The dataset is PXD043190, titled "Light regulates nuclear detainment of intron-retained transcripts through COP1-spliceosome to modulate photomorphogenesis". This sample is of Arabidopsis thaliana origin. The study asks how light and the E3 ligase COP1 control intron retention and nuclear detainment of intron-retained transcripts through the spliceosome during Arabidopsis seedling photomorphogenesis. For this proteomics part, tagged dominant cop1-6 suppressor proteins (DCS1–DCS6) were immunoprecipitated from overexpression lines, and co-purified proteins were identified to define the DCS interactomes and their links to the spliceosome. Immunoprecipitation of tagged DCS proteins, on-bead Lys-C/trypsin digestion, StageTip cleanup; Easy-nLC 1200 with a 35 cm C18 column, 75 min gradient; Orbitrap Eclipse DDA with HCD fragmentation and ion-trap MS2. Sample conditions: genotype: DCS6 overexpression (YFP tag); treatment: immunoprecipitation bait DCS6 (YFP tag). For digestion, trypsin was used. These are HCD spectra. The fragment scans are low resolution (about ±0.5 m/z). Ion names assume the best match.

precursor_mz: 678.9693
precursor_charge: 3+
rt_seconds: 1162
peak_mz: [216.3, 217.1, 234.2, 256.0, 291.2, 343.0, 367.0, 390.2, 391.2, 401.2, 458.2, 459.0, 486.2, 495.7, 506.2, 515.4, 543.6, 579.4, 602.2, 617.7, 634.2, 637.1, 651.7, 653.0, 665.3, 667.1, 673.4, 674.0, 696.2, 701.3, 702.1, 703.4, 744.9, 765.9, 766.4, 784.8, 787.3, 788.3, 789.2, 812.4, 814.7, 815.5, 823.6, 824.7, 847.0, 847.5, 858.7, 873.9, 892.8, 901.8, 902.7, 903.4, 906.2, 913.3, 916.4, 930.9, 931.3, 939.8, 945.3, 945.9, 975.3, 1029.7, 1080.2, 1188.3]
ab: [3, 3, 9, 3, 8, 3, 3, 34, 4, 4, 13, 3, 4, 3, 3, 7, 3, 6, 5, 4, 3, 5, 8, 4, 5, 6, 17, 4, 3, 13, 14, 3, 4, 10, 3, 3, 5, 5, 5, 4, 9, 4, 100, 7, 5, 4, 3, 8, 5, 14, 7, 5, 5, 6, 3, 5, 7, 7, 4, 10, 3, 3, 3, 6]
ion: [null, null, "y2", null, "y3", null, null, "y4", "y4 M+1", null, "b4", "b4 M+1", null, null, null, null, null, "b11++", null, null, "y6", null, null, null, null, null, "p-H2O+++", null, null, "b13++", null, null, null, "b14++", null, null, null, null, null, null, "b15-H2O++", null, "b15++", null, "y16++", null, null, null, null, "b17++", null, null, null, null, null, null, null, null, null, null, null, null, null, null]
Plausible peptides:
1) REGDNSSSRPAEDEDVGSK 99%
Precursor error: -1.3 ppm | Explained intensity: 51% | Bond coverage: 8 of 18 | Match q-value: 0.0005 | Measured neutral mass: 2033.886 Da